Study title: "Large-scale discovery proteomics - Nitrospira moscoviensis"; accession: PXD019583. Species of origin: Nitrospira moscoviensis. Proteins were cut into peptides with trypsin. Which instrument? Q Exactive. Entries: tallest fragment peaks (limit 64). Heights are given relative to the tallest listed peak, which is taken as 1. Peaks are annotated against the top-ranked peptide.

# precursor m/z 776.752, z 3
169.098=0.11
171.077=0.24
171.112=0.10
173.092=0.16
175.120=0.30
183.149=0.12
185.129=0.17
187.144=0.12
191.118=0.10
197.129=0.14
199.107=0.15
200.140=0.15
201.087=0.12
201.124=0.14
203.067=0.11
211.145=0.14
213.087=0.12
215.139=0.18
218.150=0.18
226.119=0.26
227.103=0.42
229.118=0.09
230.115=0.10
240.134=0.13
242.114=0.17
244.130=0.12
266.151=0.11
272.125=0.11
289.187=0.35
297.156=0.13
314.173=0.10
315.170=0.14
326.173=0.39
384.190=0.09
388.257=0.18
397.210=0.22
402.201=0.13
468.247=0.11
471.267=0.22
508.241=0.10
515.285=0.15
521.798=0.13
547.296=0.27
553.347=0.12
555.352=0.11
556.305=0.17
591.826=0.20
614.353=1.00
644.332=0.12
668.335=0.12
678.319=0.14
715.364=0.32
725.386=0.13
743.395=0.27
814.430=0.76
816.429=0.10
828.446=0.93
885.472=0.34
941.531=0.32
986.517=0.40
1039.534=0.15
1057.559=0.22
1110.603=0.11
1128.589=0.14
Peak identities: y2 218.150, y3 289.187, y4 388.257, y6 614.353, y7 743.395, y8 814.430, y9 885.472, y10 986.517, y11 1057.559, y12 1128.589, b2 203.067, b4 402.201, b5 515.285, b6 644.332, b7 715.364, b8 828.446, b9 941.531, b9^2 471.267, b10^2 521.798, y2-H2O 200.140, y2-NH3 201.124, y7-H2O 725.386, y11-H2O 1039.534, b4-H2O 384.190, b11-H2O^2 556.305, b12-H2O^2 591.826, VA internal 171.112, AT internal 173.092, AL internal 185.129, LT-CO internal 187.144, LT-H2O internal 197.129, EP-CO internal 199.107, EA internal 201.087, LT internal 215.139, AAT-H2O internal 226.119, EP internal 227.103, EV internal 229.118, SAA internal 230.115, AAT internal 244.130, AAE internal 272.125, LEA internal 314.173, DAK internal 315.170, PEV internal 326.173, PEVA internal 397.210, PEVAA internal 468.247
Candidate sequences:
* SDAKLEALLTSAAATAAEPEVAAK	0.99
Modified residues: none
Molecular formula: C100H170N26O37
Protein's organism: Nitrospira moscoviensis
Neutral mass: 2327.234 Da